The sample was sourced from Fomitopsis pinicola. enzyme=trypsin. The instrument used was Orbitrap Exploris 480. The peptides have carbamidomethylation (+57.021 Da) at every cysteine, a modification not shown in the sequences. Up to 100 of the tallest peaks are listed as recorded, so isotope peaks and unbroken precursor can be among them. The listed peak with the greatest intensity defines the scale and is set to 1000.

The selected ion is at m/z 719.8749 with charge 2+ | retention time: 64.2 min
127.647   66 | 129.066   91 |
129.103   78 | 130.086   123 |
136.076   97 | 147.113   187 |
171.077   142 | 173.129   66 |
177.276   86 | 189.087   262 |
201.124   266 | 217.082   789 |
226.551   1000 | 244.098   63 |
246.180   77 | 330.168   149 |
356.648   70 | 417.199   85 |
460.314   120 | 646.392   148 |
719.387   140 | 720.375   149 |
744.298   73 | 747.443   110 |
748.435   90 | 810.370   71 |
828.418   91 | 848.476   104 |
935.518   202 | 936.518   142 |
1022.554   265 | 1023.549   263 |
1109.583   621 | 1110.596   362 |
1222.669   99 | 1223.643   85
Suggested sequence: TDISSSTTWTLVK - firm
Modified residues: none
Theoretical neutral mass: 1437.7351 Da
Precursor mass error: +0.1 ppm
Intensity explained: 66%
Backbone bonds with an ion: 10 of 12
Protein match: tripeptidyl-peptidase II (FOMPIDRAFT_1109679, S8ET86)
Position in protein: 253-265
Assignments:
147.113  y1+ +K
246.180  y2+ +V
460.314  y4+ +TL
646.392  y5+ +W
747.443  y6+ +T
848.476  y7+ +T
935.518  y8+ +S
1022.554  y9+ +S
1109.583  y10+ +S
1222.669  y11+ +I
217.082  b2+ +TD
330.168  b3+ +I
417.199  b4+ +S
129.103  y1-H2O+
130.086  y1-NH3+
189.087  a2+
173.129  int IS-CO
201.124  int IS
936.518  y8+ isotope
1023.549  y9+ isotope
1110.596  y10+ isotope